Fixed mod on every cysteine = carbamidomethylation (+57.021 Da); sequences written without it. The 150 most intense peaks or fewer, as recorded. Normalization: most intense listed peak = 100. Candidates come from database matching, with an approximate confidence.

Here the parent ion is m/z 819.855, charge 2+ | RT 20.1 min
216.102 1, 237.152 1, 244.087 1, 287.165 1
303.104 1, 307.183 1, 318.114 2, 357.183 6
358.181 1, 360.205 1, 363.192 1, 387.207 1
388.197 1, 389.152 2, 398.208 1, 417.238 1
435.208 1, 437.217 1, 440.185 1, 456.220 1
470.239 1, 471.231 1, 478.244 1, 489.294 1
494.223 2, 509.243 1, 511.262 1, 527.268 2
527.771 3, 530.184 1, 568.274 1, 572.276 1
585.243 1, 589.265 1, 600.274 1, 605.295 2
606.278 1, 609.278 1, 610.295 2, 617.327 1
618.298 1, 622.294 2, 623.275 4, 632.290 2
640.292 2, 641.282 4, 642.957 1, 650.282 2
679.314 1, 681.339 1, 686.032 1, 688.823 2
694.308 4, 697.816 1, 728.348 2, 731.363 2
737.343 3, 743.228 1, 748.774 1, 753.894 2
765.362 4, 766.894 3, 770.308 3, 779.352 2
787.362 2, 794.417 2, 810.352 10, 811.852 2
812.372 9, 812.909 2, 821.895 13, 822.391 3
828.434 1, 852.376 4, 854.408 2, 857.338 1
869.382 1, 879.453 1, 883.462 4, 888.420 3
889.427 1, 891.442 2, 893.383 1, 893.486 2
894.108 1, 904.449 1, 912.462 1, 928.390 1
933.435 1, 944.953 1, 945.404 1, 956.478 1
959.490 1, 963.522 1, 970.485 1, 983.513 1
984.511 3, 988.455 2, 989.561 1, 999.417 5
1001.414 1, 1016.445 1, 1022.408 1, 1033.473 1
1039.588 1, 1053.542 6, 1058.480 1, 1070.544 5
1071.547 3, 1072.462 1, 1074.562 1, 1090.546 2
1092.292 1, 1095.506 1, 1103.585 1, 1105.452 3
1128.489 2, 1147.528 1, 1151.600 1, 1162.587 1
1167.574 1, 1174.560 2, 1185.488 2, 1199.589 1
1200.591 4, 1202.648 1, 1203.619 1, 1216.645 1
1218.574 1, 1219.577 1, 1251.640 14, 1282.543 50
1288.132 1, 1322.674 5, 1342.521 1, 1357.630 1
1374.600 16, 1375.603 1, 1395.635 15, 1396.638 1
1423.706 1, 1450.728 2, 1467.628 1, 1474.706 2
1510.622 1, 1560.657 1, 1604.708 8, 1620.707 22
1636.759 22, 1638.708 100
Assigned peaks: {"363.192": "y3 +TDK", "494.223": "y4 +M", "623.275": "y5 +E", "694.308": "y6 +A", "765.362": "y7 +A", "852.376": "y8 +S", "999.417": "y9 +M[+15.9949]", "1185.488": "y11 +N[+0.9840]A", "1282.543": "y12 +P", "1395.635": "y13 +L", "1510.622": "y14 +D", "357.183": "b3 +QDL", "640.292": "b6 +PN[+0.9840]A", "945.404": "b9 +M[+15.9949]SA", "1016.445": "b10 +A", "622.294": "b6-18", "770.308": "b7-17", "857.338": "b8-17", "928.390": "b9-17", "216.102": "a2", "1638.708": "precursor", "1396.638": "y13 iso1"}
Best match: QDLPN[+0.9840]AM[+15.9949]SAAEMTDK
Match confidence: 0.90
Elemental formula: C65H107N17O28S2 | Matched intensity: 43% | Bonds covered: 11 of 14 | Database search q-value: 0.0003 | Observed mass: 1637.695 Da

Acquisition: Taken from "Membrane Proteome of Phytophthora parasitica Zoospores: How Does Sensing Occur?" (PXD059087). Organism(s): Phytophthora nicotianae. Experimental condition: material: zoospore flagella membrane fraction; time: zoospore stage; medium: V8 liquid medium, then 2% water agar for 7 days, zoospores released in water; extract: membrane-enriched (Mem-PER), SDS-PAGE gel band in-gel tryptic digest. Peptides were generated by digestion with trypsin. The peptides were measured on timsTOF Pro.